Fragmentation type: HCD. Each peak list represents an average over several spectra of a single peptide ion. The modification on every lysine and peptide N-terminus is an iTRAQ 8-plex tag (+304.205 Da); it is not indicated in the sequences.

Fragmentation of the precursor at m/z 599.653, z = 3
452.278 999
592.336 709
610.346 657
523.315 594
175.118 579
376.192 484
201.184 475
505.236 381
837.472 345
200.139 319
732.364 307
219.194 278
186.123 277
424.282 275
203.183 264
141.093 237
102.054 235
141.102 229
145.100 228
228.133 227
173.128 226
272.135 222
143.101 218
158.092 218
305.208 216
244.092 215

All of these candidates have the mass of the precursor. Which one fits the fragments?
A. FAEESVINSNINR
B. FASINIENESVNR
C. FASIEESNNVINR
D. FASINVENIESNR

(D)
Number of matched b and y ions: 3 for A, 5 for B, 4 for C and 8 for D.

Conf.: 99%
Interpreted peaks: immonium E 102.054, y1-NH3 158.092, y1 175.118, internal IN-CO 200.139, internal IN 228.133, internal EN 244.092, y2-NH3 272.135, cleaved tag 305.208, y3 376.192, a1 424.282, b1 452.278, y4 505.236, b2 523.315, b3-H2O 592.336, b3 610.346, y6 732.364, b5 837.472